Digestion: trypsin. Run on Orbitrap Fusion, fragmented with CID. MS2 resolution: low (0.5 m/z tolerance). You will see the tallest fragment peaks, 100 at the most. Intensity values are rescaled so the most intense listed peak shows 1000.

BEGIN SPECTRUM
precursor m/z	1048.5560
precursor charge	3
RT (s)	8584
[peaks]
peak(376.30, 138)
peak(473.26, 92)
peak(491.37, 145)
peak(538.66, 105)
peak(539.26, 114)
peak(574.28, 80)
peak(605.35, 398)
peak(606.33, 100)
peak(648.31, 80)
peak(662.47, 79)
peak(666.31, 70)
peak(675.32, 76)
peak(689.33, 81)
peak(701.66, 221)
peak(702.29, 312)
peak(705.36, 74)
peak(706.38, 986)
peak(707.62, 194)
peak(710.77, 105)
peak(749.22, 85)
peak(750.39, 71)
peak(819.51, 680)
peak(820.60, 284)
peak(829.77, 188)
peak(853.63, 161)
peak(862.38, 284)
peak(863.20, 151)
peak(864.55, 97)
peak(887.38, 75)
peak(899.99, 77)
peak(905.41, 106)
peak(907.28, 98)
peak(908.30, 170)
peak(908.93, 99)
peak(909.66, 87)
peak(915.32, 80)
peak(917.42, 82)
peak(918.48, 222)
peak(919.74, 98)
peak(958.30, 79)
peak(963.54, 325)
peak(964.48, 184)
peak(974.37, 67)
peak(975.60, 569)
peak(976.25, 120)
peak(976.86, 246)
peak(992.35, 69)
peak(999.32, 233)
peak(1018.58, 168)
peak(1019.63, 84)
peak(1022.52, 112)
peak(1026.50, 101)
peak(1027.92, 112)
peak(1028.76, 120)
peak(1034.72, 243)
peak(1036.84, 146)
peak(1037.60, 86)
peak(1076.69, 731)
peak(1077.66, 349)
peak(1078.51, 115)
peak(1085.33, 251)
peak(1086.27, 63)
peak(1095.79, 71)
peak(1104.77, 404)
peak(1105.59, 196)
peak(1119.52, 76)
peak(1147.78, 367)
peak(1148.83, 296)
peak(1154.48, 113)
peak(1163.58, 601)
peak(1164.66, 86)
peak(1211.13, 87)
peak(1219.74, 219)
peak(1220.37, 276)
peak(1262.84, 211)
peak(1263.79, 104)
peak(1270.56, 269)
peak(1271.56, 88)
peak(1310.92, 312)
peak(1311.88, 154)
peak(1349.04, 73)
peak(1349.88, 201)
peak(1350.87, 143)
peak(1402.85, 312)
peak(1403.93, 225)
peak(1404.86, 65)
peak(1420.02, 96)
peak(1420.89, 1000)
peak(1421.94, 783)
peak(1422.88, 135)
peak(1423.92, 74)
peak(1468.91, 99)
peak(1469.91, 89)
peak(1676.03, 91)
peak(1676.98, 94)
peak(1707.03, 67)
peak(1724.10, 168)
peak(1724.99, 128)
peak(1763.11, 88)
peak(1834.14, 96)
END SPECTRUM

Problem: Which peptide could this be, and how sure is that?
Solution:
- [+229.1629]-TFIADSVIADSAPSASAYATGVITNDK[+229.1629] - very strong

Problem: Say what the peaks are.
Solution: 1420.89 b12, 706.38 y4, 1421.94 b12 13C, 1076.69 y8 or b8, 819.51 y5, 1163.58 b22++, 975.60 y7, 1104.77 b21-H2O++, 605.35 y3, 1147.78 y9 or b9, 963.54 b7, 1402.85 b12-H2O, 1310.92 y10, 820.60 y5 13C, 862.38 y15++, 1270.56 b24++, 1085.33 b20++, 1034.72 y19++ or b19++, 999.32 y18++ or b18++, 1403.93 b12-H2O 13C, 918.48 y6, 1219.74 b23++, 1262.84 b10, 1349.88 b11, 964.48 b7 13C, 1724.10 y15, 1311.88 y10 13C, 491.37 y2, 1350.87 b11 13C, 376.30 y1, 1724.99 y15 13C, 1263.79 b10 13C, 606.33 y3 13C, 1468.91 y12, 864.55 b6, 1834.14 b17, 1676.98 b15 13C, 1676.03 b15, 1469.91 y12 13C, 1763.11 b16, 917.42 b17++, 662.47 b4, 1707.03 y15-NH3

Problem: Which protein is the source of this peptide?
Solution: alkaline phosphatase (PAPYR_6924, A0ABQ8UGM5), residues 89 to 115.

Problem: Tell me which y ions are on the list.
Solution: y1, y2, y3, y4, y5, y6, y7, y10, y12 and y15.

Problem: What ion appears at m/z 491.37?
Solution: What appears at m/z 491.37 is y2, namely the last 2 residues (DK), charge 1+.